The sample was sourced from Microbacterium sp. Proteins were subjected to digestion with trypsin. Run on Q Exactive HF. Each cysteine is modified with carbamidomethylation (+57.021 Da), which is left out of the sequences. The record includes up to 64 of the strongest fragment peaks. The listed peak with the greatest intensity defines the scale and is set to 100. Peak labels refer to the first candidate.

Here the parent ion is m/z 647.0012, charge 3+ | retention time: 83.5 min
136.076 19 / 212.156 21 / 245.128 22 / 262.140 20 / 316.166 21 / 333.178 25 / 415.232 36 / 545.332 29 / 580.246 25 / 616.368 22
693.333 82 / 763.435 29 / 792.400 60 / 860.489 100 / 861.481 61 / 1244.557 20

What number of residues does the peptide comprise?
Residues: 19.

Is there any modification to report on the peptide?
No, nothing to report.

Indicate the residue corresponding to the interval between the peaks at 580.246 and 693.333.
The residue matching the gap of 113.087 is leucine or isoleucine (L/I), residue mass 113.084.

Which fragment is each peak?
262.140 → y2
333.178 → y3
545.332 → y5
616.368 → y6
763.435 → y7
860.489 → y8
580.246 → b6
693.333 → b7
792.400 → b8
245.128 → PF internal
316.166 → PFA internal
415.232 → PFAV internal

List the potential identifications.
#1 AAQHGDLVEGTPFAVIADK	0.99

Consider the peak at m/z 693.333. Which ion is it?
The ion at m/z 693.333 is b7, corresponding to the first 7 residues (AAQHGDL), charge 1+.

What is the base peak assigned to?
m/z 860.489 represents y8, namely the last 8 residues (PFAVIADK), charge 1+.

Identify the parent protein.
Protein GrpE (grpE, A0AAJ5VAQ6, Microbacterium maritypicum), residues 131 to 149 (not unique: other genes encoding it, 1).

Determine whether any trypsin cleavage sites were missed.
Zero.